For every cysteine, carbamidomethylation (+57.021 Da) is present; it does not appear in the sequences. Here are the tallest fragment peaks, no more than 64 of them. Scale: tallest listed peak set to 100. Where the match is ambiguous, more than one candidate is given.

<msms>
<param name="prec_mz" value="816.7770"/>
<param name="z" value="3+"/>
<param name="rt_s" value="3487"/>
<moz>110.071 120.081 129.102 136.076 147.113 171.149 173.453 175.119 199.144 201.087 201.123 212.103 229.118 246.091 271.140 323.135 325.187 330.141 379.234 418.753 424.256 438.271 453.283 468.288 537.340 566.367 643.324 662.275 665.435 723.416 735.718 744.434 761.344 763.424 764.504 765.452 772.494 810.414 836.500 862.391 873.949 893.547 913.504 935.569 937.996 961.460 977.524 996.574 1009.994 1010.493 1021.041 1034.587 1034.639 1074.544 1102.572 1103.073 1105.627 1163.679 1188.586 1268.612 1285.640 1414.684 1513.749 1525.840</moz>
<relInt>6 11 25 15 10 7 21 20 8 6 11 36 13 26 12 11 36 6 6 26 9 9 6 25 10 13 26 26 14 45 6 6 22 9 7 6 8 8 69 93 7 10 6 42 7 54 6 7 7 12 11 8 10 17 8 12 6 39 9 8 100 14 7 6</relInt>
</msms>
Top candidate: NGVKPGGIIVVEPNLVTVNEEDR [99%]
PTMs: none
Chemical formula: C106H178N30O36
Calculated mass: 2447.3020 Da
Mass error: +2.9 ppm
Cleavages seen: 13 of 22
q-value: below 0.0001
Source protein: 2-oxoglutarate oxidoreductase, gamma subunit (SMUL_1455, A0AA86ANJ6)
Organism: Sulfurospirillum multivorans
Order taken from the database: N1-V3, K4-I8, N19-D22
Fragment annotation:
171.149,int(VV-CO)
175.119,y1
199.144,int(VV)
201.123,int(VT)
212.103,int(PN)
229.118,int(VE)
271.140,b3
325.187,int(PNL)
418.753,b9²⁺
424.256,int(PNLV)
438.271,int(PGGII)
468.288,b10²⁺
537.340,int(PGGIIV)
643.324,y11²⁺
662.275,y5
723.416,b8
744.434,b15²⁺
761.344,y6
836.500,b9
862.391,y7
935.569,b10
961.460,y8
1034.639,b11
1074.544,y9
1163.679,b12
1188.586,y10
1268.612,y11-NH3
1285.640,y11
1414.684,y12
1513.749,y13

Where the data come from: Organisms in this study: Sulfurospirillum multivorans and Sulfurospirillum cavolei NBRC 109482. Conditions of this sample: material: cells; extract: crude extract, short SDS gel cleanup. Protease: trypsin. For these measurements the instrument was Orbitrap Fusion and fragmentation was done by HCD.